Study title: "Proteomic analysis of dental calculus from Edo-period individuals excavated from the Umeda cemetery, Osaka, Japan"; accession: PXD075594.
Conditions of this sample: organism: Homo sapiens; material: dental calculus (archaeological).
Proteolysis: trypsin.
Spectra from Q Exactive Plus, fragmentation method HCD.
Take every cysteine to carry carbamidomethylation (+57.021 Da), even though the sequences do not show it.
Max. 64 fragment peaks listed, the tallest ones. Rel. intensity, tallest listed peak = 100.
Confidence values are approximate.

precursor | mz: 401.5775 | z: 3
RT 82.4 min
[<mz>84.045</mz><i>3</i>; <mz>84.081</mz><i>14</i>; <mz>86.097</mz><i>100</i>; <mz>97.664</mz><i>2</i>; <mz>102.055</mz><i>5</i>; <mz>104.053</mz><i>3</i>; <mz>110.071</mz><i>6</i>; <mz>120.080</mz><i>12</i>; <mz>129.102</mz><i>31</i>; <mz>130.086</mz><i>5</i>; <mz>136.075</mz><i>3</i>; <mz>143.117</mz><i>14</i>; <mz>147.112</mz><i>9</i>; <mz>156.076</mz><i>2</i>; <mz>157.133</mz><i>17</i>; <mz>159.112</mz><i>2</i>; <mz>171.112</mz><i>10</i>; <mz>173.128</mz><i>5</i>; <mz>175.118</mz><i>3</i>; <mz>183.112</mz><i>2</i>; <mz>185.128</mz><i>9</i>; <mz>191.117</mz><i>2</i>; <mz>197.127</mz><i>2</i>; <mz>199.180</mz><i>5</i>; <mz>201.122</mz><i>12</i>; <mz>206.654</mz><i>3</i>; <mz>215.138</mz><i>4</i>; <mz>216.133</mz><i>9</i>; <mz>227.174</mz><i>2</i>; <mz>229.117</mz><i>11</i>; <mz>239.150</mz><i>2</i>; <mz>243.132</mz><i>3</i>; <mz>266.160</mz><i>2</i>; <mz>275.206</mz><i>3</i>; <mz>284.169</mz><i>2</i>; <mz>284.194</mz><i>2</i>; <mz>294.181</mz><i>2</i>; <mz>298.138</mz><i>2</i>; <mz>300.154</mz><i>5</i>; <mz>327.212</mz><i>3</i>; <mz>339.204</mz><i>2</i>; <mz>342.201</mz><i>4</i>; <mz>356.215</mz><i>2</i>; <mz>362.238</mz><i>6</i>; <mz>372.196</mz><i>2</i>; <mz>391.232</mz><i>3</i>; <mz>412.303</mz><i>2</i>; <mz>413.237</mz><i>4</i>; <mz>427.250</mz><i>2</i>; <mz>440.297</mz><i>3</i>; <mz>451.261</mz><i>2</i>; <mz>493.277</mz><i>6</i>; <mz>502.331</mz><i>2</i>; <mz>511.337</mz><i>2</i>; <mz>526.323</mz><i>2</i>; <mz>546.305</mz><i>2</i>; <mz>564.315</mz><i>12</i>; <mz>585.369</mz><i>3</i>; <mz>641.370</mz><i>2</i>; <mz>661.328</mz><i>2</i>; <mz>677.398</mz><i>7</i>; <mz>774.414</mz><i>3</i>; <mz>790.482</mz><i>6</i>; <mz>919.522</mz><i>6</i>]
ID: LAVELLAMSKK
Assignment confidence: 50%
Other contenders: IAVELLAMSKK (50%)
The sequence fits with Ile and with Leu.
Assigned peaks under the best match: imm. L/I at 86.097, y1-H2O+ at 129.102, a2+ at 157.133, imm. K-NH3 at 84.081, internal-AV-CO at 143.117, y5+ at 564.315, internal-VE-CO at 201.122, internal-VE at 229.117, internal-AV at 171.112, b2+ at 185.128, internal-SK at 216.133, y1+ at 147.112, y6+ at 677.398, y3+ at 362.238, y4+ at 493.277, y8+ at 919.522, y7+ at 790.482, internal-AVE at 300.154, imm. E at 102.055, y1-NH3+ at 130.086, internal-LL-CO at 199.180, b4+ at 413.237, internal-EL-CO at 215.138, internal-VEL at 342.201, y2+ at 275.206, imm. E-H2O at 84.045, internal-EL at 243.132, imm. M at 104.053, y8-H2O++ at 451.261, y5-H2O+ at 546.305, b3+ at 284.194, internal-ELL at 356.215, internal-LL at 227.174, internal-ELLA at 427.250, b5+ at 526.323, y6++ at 339.204